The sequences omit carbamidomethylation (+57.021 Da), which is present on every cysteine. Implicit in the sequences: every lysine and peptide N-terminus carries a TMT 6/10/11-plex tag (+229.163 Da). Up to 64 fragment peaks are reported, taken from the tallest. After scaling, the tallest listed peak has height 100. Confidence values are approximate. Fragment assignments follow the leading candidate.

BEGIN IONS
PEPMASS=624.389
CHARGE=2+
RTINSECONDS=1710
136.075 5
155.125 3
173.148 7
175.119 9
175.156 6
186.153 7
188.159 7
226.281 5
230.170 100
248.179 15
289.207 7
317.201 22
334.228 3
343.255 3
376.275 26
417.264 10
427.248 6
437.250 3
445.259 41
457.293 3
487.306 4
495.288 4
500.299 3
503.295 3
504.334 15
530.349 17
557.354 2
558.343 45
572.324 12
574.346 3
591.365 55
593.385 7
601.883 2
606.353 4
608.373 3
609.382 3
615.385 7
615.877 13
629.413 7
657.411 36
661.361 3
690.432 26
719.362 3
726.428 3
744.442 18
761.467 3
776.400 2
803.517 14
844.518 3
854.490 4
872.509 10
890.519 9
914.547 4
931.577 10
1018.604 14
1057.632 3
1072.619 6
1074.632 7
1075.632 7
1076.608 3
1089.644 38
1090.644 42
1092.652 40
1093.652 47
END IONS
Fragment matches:
y1: 376.275
y2: 504.334
y3: 591.365
y4: 690.432
y5: 803.517
y6: 931.577
b1: 317.201
b2: 445.259
b3: 558.343
b4: 657.411
b5: 744.442
b6: 872.509
y2-NH3: 487.306
y6-NH3: 914.547
b2-H2O: 427.248
b5-H2O: 726.428
b6-H2O: 854.490
a1: 289.207
a2: 417.264
a3: 530.349
a4: 629.413
parent-H2O(2+): 615.385
parent-NH3(2+): 615.877
intact tag: 230.170
Assignment: SQLVSQK
Posterior probability: 0.99
Monoisotopic mass: 1246.7651 Da; Backbone bonds with an ion: 6 of 6; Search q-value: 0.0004; Protein: Unconventional myosin-Va (MYO5A, Q9Y4I1); Organism: Homo sapiens; Precursor neutral mass: 1246.763 Da; Stretches of unproven order: none

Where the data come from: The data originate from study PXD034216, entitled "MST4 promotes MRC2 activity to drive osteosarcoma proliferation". This one is from Homo sapiens. The sample: strain: SaOS-2; material: osteosarcoma cells; tmt mix: MST4 overexpression and empty vector control, three replicates each. Digest: trypsin. The spectra come from Orbitrap Fusion, and fragmentation was by HCD.